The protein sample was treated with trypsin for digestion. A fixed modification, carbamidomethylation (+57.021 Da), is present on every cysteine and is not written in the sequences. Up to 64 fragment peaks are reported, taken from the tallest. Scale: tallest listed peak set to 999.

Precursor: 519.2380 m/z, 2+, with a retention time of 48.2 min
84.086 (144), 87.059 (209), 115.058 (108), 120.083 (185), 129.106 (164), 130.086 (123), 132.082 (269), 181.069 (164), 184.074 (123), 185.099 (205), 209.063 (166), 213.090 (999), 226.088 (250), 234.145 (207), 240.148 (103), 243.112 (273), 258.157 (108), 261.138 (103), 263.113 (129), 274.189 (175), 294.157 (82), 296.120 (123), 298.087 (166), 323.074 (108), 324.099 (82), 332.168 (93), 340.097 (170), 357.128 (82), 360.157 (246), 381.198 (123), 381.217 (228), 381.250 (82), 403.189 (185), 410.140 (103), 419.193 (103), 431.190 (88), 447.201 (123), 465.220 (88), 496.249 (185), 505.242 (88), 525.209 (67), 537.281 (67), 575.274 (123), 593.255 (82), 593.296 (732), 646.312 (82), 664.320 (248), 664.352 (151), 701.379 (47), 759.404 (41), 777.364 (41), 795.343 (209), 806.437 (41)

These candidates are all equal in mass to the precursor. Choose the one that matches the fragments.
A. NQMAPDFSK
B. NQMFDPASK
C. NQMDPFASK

(A)

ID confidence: very high, 99%
Identified fragments:
imm. F	120.083
y1-NH3	130.086
b2-NH3	226.088
y2	234.145
b2	243.112
b3-NH3	357.128
int(PDF)	360.157
y3	381.217
y4	496.249
b5-NH3	525.209
y5-H2O	575.274
y5	593.296
y6-H2O	646.312
y6	664.320
y7-H2O	777.364